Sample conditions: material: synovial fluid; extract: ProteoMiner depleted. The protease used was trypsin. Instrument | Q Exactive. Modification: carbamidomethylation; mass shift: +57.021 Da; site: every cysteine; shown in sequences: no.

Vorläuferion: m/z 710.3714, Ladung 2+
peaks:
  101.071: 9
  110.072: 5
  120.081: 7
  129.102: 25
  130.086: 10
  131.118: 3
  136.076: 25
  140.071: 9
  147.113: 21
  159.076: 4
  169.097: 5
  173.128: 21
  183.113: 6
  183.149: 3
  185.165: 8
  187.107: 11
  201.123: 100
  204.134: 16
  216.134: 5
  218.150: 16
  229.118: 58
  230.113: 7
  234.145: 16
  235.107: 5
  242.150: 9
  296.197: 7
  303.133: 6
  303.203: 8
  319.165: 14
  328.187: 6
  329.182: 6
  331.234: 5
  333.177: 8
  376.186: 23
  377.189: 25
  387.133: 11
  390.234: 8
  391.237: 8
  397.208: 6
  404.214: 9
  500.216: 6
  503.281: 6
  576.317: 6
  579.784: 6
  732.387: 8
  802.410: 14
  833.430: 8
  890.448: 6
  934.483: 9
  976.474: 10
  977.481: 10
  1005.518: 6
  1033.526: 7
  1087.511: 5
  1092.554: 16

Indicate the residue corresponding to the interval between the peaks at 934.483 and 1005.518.
Subtraction gives 71.035, which matches the residue mass of alanine (A) (71.037).

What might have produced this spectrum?
DLVSATTTQVADAK [0.99]

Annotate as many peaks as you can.
  101.07 immonium Q
  129.10 y1-H2O
  130.09 y1-NH3
  147.11 y1
  159.08 SA internal
  169.10 VS-H2O internal
  187.11 VS internal
  201.12 a2
  218.15 y2
  229.12 b2
  230.11 TQ internal
  328.19 b3
  329.18 TQV internal
  333.18 y3
  397.21 b4-H2O
  404.21 y4
  503.28 y5
  732.39 y7
  833.43 y8
  934.48 y9
  1005.52 y10
  1092.55 y11

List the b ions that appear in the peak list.
b2 and b3.

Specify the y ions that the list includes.
y1, y2, y3, y4, y5, y7, y8, y9, y10 and y11.

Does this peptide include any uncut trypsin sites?
There are none.